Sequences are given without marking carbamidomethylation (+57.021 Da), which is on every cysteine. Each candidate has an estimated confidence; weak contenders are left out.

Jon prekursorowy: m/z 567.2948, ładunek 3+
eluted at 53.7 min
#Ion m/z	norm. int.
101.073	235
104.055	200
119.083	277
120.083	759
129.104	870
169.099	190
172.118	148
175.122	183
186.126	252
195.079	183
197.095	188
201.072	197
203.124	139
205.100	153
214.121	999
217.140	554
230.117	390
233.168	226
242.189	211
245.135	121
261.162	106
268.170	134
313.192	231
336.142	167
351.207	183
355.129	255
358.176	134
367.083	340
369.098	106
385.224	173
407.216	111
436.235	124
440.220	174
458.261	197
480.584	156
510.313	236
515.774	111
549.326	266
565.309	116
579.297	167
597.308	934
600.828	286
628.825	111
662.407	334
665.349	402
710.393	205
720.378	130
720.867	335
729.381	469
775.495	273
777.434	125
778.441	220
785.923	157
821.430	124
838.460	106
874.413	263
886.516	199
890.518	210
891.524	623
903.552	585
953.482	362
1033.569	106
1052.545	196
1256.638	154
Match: VNVMGFVDQLPDHTK (confidence 0.99)
Modified residues: none
Chemical formula: C75H118N20O23S
Precursor error: +13.3 ppm
Backbone bonds with an ion: 9 of 14
Source protein: Isoprenyl transferase (RAK27_05665, A0AAW9K326)
Organism: Carnobacterium maltaromaticum
Residues whose order the peaks leave open: V1-N2, G5-F6, P11-D12, H13-K15
Fragment assignments: [(385.224, "y3"), (597.308, "y5"), (710.393, "y6"), (838.460, "y7"), (953.482, "y8"), (1052.545, "y9"), (1256.638, "y11"), (628.825, "y11^2+"), (214.121, "b2"), (313.192, "b3"), (129.104, "y1-18"), (579.297, "y5-18"), (821.430, "y7-17"), (197.095, "b2-17"), (729.381, "b7-18"), (186.126, "a2"), (336.142, "internal MGF"), (101.073, "immonium Q"), (104.055, "immonium M"), (120.083, "immonium F")]
Further peaks fit a co-eluting peptide: LKLDLIGGFR, charge 2, m/z 566.36; its peaks: y1 175.122, b2 242.189, y4 436.235, y6 662.407, y7 777.434, y8 890.518

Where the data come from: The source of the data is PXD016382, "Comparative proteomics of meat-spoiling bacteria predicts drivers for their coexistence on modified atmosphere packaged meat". Sample conditions: material: bacterial cells; medium: meat simulation medium; time: exponential growth phase. Digest: trypsin. Precursors were fragmented using HCD; instrument: Q Exactive HF-X.